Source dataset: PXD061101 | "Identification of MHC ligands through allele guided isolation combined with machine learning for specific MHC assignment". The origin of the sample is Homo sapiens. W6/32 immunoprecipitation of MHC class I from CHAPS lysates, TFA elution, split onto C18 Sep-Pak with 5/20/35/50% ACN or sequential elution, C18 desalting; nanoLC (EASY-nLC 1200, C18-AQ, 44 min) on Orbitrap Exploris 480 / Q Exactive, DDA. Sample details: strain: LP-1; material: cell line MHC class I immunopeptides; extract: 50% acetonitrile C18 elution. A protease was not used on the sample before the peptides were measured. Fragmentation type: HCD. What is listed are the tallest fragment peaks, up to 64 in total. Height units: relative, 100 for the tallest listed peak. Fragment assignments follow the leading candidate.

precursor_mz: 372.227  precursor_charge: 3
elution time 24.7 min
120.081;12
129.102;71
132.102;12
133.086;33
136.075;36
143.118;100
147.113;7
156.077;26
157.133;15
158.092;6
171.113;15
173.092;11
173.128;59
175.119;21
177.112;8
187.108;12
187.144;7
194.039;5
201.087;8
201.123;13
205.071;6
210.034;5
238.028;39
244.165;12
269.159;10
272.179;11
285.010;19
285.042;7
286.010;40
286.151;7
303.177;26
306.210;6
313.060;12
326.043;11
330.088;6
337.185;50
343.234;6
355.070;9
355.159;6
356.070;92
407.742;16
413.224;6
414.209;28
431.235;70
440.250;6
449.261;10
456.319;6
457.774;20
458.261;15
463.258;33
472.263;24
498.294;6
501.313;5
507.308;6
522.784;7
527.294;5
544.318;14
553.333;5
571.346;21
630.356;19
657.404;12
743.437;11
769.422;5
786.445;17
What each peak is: 431.235 y3, 173.128 a2, 414.209 y3-NH3, 303.177 y2, 571.346 b5, 175.119 y1, 457.774 y7++, 786.445 y6, 458.261 b4, 544.318 y4, 201.123 b2, 657.404 y5, 449.261 y7-NH3++, 286.151 y2-NH3, 413.224 y3-H2O, 158.092 y1-NH3, 440.250 b4-H2O, 507.308 y8++, 527.294 y4-NH3, 769.422 y6-NH3, 553.333 b5-H2O
Top candidate: TVKELLQQR (prob. 0.90)
Chemical formula: C48H87N15O15
Monoisotopic mass: 1113.6506 Da
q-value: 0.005
From protein: POU class 2 homeobox associating factor 3 (POU2AF3, A8K830)
Residues: 16-24
Taxon: Homo sapiens
Neutral mass: 1113.659 Da
Order taken from the database: none